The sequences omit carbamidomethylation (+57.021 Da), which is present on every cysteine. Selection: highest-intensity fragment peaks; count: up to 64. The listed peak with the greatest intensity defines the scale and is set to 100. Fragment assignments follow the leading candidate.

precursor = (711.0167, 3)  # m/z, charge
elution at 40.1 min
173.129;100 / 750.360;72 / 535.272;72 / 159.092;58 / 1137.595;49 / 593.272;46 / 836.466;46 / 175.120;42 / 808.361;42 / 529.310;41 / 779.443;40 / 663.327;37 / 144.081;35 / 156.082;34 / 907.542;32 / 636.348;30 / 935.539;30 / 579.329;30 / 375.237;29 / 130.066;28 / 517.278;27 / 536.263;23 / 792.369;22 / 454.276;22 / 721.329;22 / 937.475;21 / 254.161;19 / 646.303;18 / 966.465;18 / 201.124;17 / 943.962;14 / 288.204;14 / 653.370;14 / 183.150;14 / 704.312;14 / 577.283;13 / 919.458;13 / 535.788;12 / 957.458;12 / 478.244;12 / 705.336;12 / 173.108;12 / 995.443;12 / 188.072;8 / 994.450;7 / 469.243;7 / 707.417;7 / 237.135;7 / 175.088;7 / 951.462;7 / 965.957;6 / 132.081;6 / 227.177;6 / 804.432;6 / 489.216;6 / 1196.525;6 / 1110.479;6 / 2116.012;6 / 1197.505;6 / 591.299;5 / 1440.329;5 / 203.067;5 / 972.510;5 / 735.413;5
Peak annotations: 175.120 [y1], 288.204 [y2], 375.237 [y3], 535.272 [y4], 721.329 [y6], 808.361 [y7], 994.450 [y8], 965.957 [y17^2], 201.124 [b2], 454.276 [b4], 779.443 [b7], 836.466 [b8], 935.539 [b9], 1137.595 [b11], 704.312 [y6-17], 489.216 [y8-17^2], 957.458 [y17-17^2], 173.129 [a2], 907.542 [a9], 705.336 [p-17^3], 203.067 [int. SD], 254.161 [int. PR], 579.329 [int. PRPID], 636.348 [int. PRPIDG], 159.092 [Imm-W]
Best match: SLPRPIDGVSDWSQ[+0.9840]GCSLR (prob. 98%)
Mods: deamidation on Q14
Monoisotopic mass: 2130.0164 Da
Precursor error: +5.6 ppm
Intensity explained: 54%
Cleavages seen: 12 of 18
Protein match: TIR domain-containing adapter molecule 1 (TICAM1, Q8IUC6)
Location: 177-195
Organism: Homo sapiens
Neutral mass: 2130.028 Da
Order not shown by the fragments: S1-L2, P3-R4, P5-D7, S10-D11, Q14-G15

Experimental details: The sample derives from Homo sapiens. The protease used was trypsin. For these spectra the fragmentation method was HCD.